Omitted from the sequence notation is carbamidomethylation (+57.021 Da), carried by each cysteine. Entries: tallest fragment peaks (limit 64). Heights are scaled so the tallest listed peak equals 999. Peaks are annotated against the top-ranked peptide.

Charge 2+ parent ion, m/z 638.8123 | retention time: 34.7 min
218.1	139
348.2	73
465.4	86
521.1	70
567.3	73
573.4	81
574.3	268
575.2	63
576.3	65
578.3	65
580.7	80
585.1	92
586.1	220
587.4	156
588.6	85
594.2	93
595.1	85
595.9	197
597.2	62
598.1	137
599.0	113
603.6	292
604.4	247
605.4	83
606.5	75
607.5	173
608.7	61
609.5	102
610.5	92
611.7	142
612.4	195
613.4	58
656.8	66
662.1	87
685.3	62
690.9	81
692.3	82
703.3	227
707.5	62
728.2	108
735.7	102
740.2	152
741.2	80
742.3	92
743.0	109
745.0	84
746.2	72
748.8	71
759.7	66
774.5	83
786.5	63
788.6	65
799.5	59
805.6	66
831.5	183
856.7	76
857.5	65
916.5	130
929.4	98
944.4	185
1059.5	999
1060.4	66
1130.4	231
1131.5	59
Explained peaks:
ion	m/z
y2	218.1
y9	929.4
y9^2	465.4
b2	348.2
b6	774.5
b7	831.5
b8	944.4
b9	1059.5
b10	1130.4
a6	746.2
y6 or b4	574.3
b5 or y7	703.3
b9 iso1	1060.4
b10 iso1	1131.5
Best candidate: (+27.99)-YRPEEAGIDAK - 80%
Observed mass: 1275.610 Da

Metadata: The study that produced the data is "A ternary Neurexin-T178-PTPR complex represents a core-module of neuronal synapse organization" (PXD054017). Species in the dataset: Mus musculus and Rattus norvegicus. The sample: material: brain membrane fraction; treatment: affinity purification with anti-RTN4R; method: Orbitrap Elite, CID top10. The sample was digested using trypsin. Fragment m/z values are accurate only to about 0.5.